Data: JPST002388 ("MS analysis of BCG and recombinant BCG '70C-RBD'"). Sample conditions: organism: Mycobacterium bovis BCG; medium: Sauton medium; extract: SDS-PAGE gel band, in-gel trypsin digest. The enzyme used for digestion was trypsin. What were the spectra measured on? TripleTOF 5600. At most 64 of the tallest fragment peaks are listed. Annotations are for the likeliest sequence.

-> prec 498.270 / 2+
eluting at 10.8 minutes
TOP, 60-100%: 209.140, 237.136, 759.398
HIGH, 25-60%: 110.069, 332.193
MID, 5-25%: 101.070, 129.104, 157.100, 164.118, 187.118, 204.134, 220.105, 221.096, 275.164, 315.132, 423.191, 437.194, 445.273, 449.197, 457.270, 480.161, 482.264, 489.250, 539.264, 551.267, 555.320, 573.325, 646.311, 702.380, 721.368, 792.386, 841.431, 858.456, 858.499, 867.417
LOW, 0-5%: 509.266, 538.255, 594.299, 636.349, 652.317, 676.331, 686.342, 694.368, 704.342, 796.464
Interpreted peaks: 101.070: Imm-Q, 110.069: Imm-H, 129.104: y1-H2O, 157.100: int VG, 204.134: y2, 209.140: a2, 237.136: b2, 275.164: y3, 315.132: int GEQ, 332.193: y4, 423.191: b4, 445.273: y5, 489.250: prec-H2O²⁺, 551.267: b5, 573.325: y6, 646.311: b6-H2O, 702.380: y7, 704.342: b7-NH3, 721.368: b7, 759.398: y8, 792.386: b8, 841.431: y9-NH3, 858.456: y9
Candidate peptides:
- HVGEQLGAGK, probability 90%
Modified residues: none; Explained intensity: 76%; Backbone bonds with an ion: 8 of 9; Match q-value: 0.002; Precursor neutral mass: 994.525 Da; Order taken from the database: G9-K10